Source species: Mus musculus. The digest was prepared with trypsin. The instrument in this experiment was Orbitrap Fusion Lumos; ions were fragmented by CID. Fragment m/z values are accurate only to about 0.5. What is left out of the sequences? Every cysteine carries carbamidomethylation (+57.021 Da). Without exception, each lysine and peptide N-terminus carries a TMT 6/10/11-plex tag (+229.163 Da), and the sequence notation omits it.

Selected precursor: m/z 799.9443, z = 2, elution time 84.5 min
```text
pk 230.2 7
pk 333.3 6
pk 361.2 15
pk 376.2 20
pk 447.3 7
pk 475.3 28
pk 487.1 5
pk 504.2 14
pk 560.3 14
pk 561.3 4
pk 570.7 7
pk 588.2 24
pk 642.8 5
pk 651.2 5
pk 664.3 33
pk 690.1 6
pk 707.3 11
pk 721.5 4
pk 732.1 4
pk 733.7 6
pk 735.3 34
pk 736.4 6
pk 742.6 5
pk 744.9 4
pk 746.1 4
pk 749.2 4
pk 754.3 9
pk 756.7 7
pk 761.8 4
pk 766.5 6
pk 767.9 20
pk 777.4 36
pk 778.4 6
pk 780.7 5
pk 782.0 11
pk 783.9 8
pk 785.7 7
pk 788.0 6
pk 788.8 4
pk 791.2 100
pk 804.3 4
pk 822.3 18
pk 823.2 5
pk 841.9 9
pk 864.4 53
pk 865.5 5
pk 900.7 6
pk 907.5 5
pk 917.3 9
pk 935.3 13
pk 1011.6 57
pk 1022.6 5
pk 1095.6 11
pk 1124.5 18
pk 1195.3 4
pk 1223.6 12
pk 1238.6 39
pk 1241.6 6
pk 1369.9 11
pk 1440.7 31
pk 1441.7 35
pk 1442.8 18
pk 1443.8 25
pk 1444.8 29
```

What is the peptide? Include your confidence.
  MNLFSLCQK (confidence 0.99)

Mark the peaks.
mz,ion
333.3,a1
361.2,b1
376.2,y1
447.3,a2
475.3,b2
504.2,y2
560.3,a3
588.2,b3
664.3,y3
707.3,a4
735.3,b4
736.4,b4 M+1
777.4,y4
778.4,y4 M+1
791.2,precursor-H2O^2
804.3,b5-H2O
822.3,b5
823.2,b5 M+1
864.4,y5
865.5,y5 M+1
907.5,a6
917.3,b6-H2O
935.3,b6
1011.6,y6
1095.6,b7
1124.5,y7
1223.6,b8
1238.6,y8

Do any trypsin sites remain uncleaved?
None present.

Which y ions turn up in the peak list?
y1, y2, y3, y4, y5, y6, y7 and y8.